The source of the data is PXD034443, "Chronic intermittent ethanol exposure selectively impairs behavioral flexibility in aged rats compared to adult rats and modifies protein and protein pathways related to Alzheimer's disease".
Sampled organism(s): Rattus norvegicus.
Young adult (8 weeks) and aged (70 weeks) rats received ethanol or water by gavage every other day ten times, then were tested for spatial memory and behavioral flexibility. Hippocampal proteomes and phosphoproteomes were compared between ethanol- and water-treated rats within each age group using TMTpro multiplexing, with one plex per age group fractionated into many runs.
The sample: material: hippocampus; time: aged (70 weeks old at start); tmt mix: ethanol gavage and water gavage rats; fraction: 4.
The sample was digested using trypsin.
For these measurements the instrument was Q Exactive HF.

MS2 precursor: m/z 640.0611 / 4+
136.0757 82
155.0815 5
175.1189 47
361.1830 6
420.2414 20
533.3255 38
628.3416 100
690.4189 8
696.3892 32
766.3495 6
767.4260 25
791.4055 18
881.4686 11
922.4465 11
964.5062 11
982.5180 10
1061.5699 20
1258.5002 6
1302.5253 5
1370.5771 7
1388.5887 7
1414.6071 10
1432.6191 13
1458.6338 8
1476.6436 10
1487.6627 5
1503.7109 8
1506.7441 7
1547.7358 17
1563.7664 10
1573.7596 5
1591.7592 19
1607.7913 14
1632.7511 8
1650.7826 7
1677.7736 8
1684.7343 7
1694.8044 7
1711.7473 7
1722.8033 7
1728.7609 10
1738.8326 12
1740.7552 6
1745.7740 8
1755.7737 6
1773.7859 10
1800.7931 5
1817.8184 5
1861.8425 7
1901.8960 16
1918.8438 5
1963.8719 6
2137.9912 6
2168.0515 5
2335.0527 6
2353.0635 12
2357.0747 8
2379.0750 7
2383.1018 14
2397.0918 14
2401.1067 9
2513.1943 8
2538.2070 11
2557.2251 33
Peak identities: nothing assigned
Interpretation: no confident match
Neutral mass: 2556.215 Da